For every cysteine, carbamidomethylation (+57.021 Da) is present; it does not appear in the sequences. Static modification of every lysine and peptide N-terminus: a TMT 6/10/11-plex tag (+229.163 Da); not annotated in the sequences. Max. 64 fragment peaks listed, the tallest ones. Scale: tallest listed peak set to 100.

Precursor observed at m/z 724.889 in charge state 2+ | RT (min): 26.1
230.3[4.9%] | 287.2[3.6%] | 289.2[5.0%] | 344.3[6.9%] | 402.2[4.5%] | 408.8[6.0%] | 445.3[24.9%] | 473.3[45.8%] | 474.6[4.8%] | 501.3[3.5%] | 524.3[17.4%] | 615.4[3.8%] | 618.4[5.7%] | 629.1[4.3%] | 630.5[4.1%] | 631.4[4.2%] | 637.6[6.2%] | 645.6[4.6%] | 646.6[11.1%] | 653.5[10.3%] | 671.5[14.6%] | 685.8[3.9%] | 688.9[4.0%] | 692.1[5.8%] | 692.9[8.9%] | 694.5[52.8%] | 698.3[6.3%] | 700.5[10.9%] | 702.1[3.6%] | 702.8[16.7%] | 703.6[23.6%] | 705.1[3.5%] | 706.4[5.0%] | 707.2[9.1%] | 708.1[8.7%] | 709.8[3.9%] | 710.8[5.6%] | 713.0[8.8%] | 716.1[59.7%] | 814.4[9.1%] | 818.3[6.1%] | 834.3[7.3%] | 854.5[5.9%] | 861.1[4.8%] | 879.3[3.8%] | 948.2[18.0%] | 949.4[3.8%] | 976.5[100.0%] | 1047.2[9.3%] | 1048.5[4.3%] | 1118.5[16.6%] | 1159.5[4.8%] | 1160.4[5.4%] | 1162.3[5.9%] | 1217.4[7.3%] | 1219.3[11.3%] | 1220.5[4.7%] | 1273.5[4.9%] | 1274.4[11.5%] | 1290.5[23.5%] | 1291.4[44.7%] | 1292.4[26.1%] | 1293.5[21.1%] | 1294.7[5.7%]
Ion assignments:
mz,ion
402.2,y4
501.3,y5 +V
615.4,y6 +N
879.3,y8 +TY
976.5,y9 +P
287.2,b1 +G
344.3,b2 +G
473.3,b3 +E
671.5,b5 +PT
834.3,b6 +Y
948.2,b7 +N
1047.2,b8 +V
1118.5,b9 +A
1217.4,b10 +V
1274.4,b11 +G
445.3,a3
716.1,precursor-H2O^2
949.4,b7 M+1
Putative peptide: GGEPTYNVAVGR (high, 99%)
Chemical formula: C60[13C]4H102N17[15N]O20; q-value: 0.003; Protein: Profilin-2 (PFN2, P35080); Measured neutral mass: 1447.763 Da; Cleavage: one end was not made by the enzyme

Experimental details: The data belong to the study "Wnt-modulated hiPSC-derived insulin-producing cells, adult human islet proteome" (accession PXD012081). This sample is of Homo sapiens origin. The study tests whether modulating Wnt signalling (WNT3A, WNT4, WNT5A, WNT5B, WNT5A plus WNT5B, or the tankyrase inhibitor G007-LK) helps hiPSC-derived stage 7 insulin-producing cells mature toward adult human islets. Cells from three hiPSC lines at stages S6, S7 day 7, S7 day 14 and Wnt-modulated S7 cells, together with pooled adult human islets, were compared by TMT 11-plex global proteomics. Each LC-MS run is one basic-pH fraction of a multiplexed pool, so each run holds all conditions. Sample conditions: run type: fraction series; material: hiPSC-derived pancreatic endocrine cells and adult pancreatic islets (mixed in TMT pool); extract: basic pH reversed-phase peptide fraction. Protein cleavage by trypsin. Precursors were fragmented using CID; instrument: Orbitrap Fusion. Fragments were measured at unit resolution, so match them within 0.5 m/z.